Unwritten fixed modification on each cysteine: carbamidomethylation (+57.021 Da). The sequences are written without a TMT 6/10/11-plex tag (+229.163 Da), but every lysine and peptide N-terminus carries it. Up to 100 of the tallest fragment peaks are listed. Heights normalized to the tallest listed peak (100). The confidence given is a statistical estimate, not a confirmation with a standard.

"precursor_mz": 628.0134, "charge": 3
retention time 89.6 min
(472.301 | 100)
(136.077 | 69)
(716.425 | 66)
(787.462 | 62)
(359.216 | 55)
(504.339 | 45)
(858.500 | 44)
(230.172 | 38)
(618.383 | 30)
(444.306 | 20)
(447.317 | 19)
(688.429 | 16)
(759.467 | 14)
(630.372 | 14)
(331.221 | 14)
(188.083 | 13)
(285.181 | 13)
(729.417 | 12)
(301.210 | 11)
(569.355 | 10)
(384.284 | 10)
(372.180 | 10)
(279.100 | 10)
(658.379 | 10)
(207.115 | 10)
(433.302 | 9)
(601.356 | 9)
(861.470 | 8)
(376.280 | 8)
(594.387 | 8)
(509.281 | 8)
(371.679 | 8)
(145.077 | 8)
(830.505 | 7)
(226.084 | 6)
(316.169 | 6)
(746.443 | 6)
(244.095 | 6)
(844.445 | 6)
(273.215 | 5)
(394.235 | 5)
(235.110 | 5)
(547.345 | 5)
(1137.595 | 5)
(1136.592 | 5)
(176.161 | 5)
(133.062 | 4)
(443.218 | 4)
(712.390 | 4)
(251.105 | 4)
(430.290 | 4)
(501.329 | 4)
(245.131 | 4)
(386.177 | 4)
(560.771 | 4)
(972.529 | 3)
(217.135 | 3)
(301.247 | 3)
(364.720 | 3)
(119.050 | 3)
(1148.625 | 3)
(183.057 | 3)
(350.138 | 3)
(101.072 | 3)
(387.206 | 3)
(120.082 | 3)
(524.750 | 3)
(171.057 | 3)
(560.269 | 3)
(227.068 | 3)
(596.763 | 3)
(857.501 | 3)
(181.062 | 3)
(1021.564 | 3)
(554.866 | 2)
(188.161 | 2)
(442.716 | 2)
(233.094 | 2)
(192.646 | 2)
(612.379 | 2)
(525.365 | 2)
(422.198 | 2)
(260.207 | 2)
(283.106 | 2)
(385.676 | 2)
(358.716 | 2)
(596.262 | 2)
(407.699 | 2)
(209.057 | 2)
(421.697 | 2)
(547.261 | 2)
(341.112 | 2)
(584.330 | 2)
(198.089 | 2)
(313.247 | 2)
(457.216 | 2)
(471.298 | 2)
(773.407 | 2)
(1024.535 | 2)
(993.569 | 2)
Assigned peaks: y2 = 447.317; y3 = 504.339; y4 = 618.383; y5 = 746.443; y6 = 861.470; y7 = 1024.535; b1 = 359.216; b2 = 472.301; b3 = 569.355; b4 = 716.425; b5 = 787.462; b6 = 858.500; b7 = 1021.564; b8 = 1136.592; y2-NH3 = 430.290; y4-NH3 = 601.356; y5-NH3 = 729.417; y6-NH3 = 844.445; a1 = 331.221; a2 = 444.306; a4 = 688.429; a5 = 759.467; a6 = 830.505; a7 = 993.569; internal AY-CO = 207.115; internal PF-CO = 217.135; internal AY = 235.110; internal DQ = 244.095; internal PF = 245.131; internal YD-CO = 251.105; internal YD = 279.100; internal PFA = 316.169; internal AYD = 350.138; internal PFAA = 387.206; imm(Q) = 101.072; imm(F) = 120.082; imm(Y) = 136.077; tag ion = 230.172; b8 13C = 1137.595
Potential peptides:
#1 EIPFAAYDQNGKA | 0.99
Matched intensity: 73% | Cleavages seen: 11 of 12 | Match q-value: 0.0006 | Protein match: Putative cell wall binding repeat 2-containing protein (Dhaf_4483, B8FWI6) | Species: Desulfitobacterium hafniense | Precursor neutral mass: 1881.018 Da | Termini: one end was not made by the enzyme | Order taken from the database: K12-A13

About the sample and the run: organism=Desulfitobacterium hafniense DCB-2. Enzyme used for proteolysis: trypsin. Recorded with HCD fragmentation (instrument: Orbitrap Fusion Lumos).